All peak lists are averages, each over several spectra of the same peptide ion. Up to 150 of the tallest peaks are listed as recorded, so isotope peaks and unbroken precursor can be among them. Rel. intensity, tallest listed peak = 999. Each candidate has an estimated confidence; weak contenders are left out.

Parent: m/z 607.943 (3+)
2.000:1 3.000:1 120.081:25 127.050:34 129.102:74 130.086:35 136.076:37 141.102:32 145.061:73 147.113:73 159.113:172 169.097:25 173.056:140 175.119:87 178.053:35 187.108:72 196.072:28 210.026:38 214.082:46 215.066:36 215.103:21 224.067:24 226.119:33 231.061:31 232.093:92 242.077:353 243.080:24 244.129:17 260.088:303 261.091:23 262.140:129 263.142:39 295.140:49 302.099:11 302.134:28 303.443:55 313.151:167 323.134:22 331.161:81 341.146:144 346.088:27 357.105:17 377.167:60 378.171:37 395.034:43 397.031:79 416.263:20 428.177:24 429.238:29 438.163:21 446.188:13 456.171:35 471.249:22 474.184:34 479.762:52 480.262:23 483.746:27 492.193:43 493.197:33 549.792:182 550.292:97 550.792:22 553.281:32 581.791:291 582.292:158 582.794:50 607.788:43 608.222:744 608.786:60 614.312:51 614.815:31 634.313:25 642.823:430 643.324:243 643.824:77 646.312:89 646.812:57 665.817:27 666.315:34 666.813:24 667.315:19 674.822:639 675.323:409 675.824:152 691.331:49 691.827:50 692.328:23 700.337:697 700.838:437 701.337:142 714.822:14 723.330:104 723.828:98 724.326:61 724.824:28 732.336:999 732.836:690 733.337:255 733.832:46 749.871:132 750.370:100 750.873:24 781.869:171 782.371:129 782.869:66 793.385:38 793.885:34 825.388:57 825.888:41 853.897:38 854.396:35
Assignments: 175.12 y1 +R, 416.26 y4 +GAL, 429.24 y8^2, 479.76 y9^2 +T, 553.28 y10^2 +M[+15.9949], 581.79 y11^2 +G, 646.31 y12^2 +E, 674.82 y13^2 +G, 732.34 y14^2 +D, 781.87 y15^2 +V, 825.39 y16^2 +S, 853.90 y17^2 +G, 173.06 b2 +N[+0.9840]G, 260.09 b3 +S, 474.18 b5 +VD, 471.25 y9-NH3^2, 549.79 y11-CH4SO^2, 614.31 y12-CH4SO^2, 642.82 y13-CH4SO^2, 665.82 y13-H2O^2, 666.32 y13-NH3^2, 700.34 y14-CH4SO^2, 723.33 y14-H2O^2, 749.87 y15-CH4SO^2, 793.39 y16-CH4SO^2, 242.08 b3-H2O, 341.15 b4-H2O, 456.17 b5-H2O, 145.06 a2, 232.09 a3, 446.19 a5, 159.11 int SV-CO, 169.10 int SV-H2O, 187.11 int SV, 215.10 int VD, 226.12 int GSV-H2O, 244.13 int GSV, 302.10 int DGE, 302.13 int SVD, 243.08 b3-H2O+i, 261.09 b3+i, 480.26 y9^2+i, 550.29 y11-CH4SO^2+i, 550.79 y11-CH4SO^2+2i, 582.29 y11^2+i, 582.79 y11^2+2i, 614.82 y12-CH4SO^2+i, 643.32 y13-CH4SO^2+i, 643.82 y13-CH4SO^2+2i, 646.81 y12^2+i, 666.81 y13-NH3^2+i, 667.32 y13-NH3^2+2i, 675.32 y13^2+i, 675.82 y13^2+2i, 700.84 y14-CH4SO^2+i, 701.34 y14-CH4SO^2+2i, 723.83 y14-H2O^2+i, 724.33 y14-H2O^2+2i, 724.82 y14-H2O^2+3i, 732.84 y14^2+i, 733.34 y14^2+2i, 733.83 y14^2+3i, 750.37 y15-CH4SO^2+i, 750.87 y15-CH4SO^2+2i, 782.37 y15^2+i, 782.87 y15^2+2i, 793.89 y16-CH4SO^2+i, 825.89 y16^2+i, 854.40 y17^2+i
Rank 1: N[+0.9840]GSVDGEGM[+15.9949]TNNGRGALR
Certainty: 0.99
Next best: -
Calculated mass: 1820.8071 Da | Intensity explained: 79% | Backbone bonds with an ion: 12 of 17 | Residues the ladder does not order: N11-R14, G15-L17

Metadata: The sample comes from Escherichia coli. Note that fragmentation was by HCD.